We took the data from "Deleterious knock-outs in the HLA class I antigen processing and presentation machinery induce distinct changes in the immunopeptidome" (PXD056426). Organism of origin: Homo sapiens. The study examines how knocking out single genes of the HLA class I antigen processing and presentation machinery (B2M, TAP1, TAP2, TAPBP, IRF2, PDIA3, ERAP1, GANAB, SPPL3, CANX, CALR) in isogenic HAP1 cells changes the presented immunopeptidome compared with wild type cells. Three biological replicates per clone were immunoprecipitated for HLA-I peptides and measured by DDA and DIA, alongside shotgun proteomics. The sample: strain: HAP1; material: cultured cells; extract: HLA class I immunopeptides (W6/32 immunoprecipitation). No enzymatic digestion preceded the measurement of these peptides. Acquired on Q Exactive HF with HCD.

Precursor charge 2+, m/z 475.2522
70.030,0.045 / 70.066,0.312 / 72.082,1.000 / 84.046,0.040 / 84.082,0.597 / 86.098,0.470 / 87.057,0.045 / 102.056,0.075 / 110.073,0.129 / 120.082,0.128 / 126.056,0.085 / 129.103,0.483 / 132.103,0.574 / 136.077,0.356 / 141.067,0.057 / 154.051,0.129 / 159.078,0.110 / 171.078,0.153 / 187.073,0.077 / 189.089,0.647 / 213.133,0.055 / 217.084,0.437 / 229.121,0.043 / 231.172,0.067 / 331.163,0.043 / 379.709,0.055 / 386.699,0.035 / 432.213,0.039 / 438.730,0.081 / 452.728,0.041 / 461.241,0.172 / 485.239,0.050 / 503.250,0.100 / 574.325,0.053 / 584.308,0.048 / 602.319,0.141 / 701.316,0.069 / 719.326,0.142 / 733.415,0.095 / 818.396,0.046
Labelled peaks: {"y(1)+": 132.103, "y(2)+": 231.172, "y(7)+": 733.415, "b(2)+": 217.084, "b(7)+": 719.326, "b(8)+": 818.396, "b(7)-H2O+": 701.316, "a(2)+": 189.089, "internal SDK": 331.163, "internal SDKT": 432.213, "Imm-V": 72.082, "Imm-E-H2O": 84.046, "Imm-K-NH3": 84.082, "Imm-L/I": 86.098, "Imm-E": 102.056}
Peptide: SESDKTAVL
Reliability: 70%
Next best: SEYPELVL (confidence 20%)
Different peptides fit this precursor.